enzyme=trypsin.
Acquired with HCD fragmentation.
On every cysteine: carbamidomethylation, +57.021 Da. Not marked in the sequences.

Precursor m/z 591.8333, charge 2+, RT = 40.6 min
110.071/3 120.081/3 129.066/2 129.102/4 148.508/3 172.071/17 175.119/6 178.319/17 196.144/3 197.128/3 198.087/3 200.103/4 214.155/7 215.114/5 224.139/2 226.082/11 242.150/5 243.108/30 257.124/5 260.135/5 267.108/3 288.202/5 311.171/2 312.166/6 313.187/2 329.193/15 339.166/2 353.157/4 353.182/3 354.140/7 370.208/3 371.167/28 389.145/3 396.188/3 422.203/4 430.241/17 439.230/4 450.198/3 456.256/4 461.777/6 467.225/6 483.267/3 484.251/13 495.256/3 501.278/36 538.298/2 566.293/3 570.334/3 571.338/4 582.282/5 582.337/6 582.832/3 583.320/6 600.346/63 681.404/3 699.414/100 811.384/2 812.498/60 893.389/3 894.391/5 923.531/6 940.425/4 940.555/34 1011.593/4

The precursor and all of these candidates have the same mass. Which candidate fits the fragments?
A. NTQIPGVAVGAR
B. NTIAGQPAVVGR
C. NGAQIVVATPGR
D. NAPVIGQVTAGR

C. The counts of b and y ions that match are 1 for A, 1 for B, 14 for C and 1 for D.

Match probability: 99%
Fragment ions: 699.414 [y(7)+] | 600.346 [y(6)+] | 812.498 [y(8)+] | 501.278 [y(5)+] | 940.555 [y(9)+] | 243.108 [b(3)+] | 371.167 [b(4)+] | 172.071 [b(2)+] | 430.241 [y(4)+] | 329.193 [y(3)+] | 484.251 [b(5)+] | 226.082 [b(3)-NH3+] | 354.140 [b(4)-NH3+] | 214.155 [internal-QI-CO] | 467.225 [b(5)-NH3+] | 312.166 [y(3)-NH3+] | 175.119 [y(1)+] | 461.777 [y(9)-H2O++] | 923.531 [y(9)-NH3+] | 583.320 [b(6)+] | 582.337 [y(6)-H2O+] | 257.124 [internal-GAQ] | 242.150 [internal-QI] | 215.114 [a(3)+] | 456.256 [a(5)+] | 200.103 [internal-AQ] | 1011.593 [y(10)+] | 353.157 [b(4)-H2O+] | 681.404 [y(7)-H2O+] | 582.832 [parent-H2O++] | 370.208 [internal-GAQI] | 483.267 [y(5)-H2O+] | 566.293 [b(6)-NH3+] | 129.066 [internal-GA] | 313.187 [internal-AQI]